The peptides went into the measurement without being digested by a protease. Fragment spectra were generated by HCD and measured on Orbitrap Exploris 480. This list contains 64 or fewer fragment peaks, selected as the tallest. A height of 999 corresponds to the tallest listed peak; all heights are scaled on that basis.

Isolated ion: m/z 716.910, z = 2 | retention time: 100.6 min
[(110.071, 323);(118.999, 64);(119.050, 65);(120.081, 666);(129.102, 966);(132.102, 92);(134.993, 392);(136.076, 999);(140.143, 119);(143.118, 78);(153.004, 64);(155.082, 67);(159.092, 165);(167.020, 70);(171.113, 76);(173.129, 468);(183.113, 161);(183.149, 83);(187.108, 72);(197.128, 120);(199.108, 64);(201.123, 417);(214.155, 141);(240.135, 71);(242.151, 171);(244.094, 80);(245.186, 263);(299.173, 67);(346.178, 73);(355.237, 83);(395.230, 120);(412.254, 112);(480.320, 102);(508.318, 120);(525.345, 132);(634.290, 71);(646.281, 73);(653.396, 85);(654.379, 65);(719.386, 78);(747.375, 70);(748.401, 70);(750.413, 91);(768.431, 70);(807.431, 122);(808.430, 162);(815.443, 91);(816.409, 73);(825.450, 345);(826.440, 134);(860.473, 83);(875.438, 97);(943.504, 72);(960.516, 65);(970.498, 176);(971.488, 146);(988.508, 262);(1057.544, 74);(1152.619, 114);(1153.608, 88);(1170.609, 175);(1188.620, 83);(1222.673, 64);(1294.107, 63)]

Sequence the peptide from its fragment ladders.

Precursor record: m/z 716.910 | charge 2+ | neutral mass 1431.805 Da.

b series, read from the N-terminus, beginning at a proton (1.007):
b2 242.151: +241.144 = a gap consistent with L/I + Q
b3 355.237: +113.086 = L/I
b4 412.254: +57.017 = G
b5 525.345: +113.091 = L/I
b6 653.396: +128.051 = Q
b7 768.431: +115.035 = D
b8 825.450: +57.019 = G
b9 988.508: +163.058 = Y
b11 1188.620: +200.112 = a gap consistent with L/I + S, or T + V
Delta (MH+ - H2O - last b): 226.18 = perhaps L/I + L/I

Putting the steps together: [gap 241.144]LGLQDGY[gap 200.112][gap 226.18]. This is not a full sequence. Leu and Ile weigh the same, so both are written L.

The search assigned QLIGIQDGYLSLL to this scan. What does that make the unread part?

- QL: calculated 241.143, observed 241.144
- LS: calculated 200.116, observed 200.112
- LL: calculated 226.168, observed 226.18
The whole peptide comes to 1431.797 Da, against 1431.805 measured.

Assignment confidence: highly likely
Interpreted peaks:
y1	132.102
immonium Y	136.076
a2	214.155
b2	242.151
y2	245.186
int(GIQ)	299.173
b3	355.237
b4-17	395.230
b4	412.254
b5-17	508.318
b5	525.345
b6	653.396
b7-18	750.413
b7	768.431
b8-18	807.431
b8-17	808.430
b8	825.450
a9	960.516
b9-18	970.498
b9-17	971.488
b9	988.508
b11-18	1170.609
b11	1188.620